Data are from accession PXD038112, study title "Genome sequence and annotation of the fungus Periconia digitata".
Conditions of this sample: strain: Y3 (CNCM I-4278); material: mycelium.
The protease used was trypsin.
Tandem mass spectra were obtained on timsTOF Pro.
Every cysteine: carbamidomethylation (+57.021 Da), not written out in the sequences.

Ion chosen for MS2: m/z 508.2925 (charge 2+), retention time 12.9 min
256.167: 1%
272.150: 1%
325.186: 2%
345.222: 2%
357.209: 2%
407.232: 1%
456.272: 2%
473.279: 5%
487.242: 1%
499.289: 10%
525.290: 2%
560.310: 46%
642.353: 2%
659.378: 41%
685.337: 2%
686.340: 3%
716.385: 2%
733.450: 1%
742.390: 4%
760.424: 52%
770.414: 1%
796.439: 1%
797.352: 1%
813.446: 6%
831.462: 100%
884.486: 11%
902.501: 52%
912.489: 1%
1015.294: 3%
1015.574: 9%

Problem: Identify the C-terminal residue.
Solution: Arginine [R].

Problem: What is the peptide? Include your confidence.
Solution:
* IAATVSQAVR	very high

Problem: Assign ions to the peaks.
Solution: 831.46 [y8], 902.50 [y9], 760.42 [y7], 560.31 [y5], 659.38 [y6], 884.49 [y9-H2O], 499.29 [parent-H2O++], 1015.57 [parent], 813.45 [y8-H2O], 473.28 [y4], 642.35 [y6-NH3], 357.21 [b4], 345.22 [y3], 407.23 [y8-H2O++]

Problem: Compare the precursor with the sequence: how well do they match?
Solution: Calculated m/z 508.2984 implies an error of -11.6 ppm.

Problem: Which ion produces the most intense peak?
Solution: The identity of the m/z 831.462 peak is y8: the last 8 residues (ATVSQAVR), charge 1+.